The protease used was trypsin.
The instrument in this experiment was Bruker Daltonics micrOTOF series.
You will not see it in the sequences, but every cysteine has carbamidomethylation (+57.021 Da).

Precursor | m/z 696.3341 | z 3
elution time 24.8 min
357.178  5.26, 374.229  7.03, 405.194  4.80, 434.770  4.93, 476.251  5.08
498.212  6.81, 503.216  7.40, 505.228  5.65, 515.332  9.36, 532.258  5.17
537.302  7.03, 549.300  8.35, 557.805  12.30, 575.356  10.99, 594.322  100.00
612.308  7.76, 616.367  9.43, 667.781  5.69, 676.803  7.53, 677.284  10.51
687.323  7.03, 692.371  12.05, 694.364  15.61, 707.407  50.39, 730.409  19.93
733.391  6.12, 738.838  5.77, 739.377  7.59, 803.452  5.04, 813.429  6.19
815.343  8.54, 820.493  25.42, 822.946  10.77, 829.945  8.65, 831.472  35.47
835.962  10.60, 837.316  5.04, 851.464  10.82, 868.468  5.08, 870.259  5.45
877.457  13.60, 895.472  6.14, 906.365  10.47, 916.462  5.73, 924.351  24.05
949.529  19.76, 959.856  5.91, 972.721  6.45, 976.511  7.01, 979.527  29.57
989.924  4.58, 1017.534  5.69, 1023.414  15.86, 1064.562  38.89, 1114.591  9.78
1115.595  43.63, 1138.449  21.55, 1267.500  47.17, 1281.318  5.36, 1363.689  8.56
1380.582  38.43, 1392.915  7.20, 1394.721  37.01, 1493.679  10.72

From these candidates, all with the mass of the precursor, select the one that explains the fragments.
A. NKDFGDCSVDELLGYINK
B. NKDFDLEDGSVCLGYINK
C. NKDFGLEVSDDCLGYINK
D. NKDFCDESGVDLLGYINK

The answer is A, NKDFGDCSVDELLGYINK. Totals of matched b and y ions: 14 for A, 5 for B, 5 for C and 7 for D.

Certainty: 0.99
Ions assigned: 594.32 = y5 | 707.41 = y6 | 1267.50 = b11 | 1064.56 = y9 | 1380.58 = b12 | 820.49 = y7 | 924.35 = b8 | 1138.45 = b10 | 949.53 = y8 | 1023.41 = b9 | 1493.68 = b13 | 677.28 = b6 | 503.22 = b9-H2O^2 | 537.30 = y4 | 803.45 = y7-NH3 | 837.32 = b7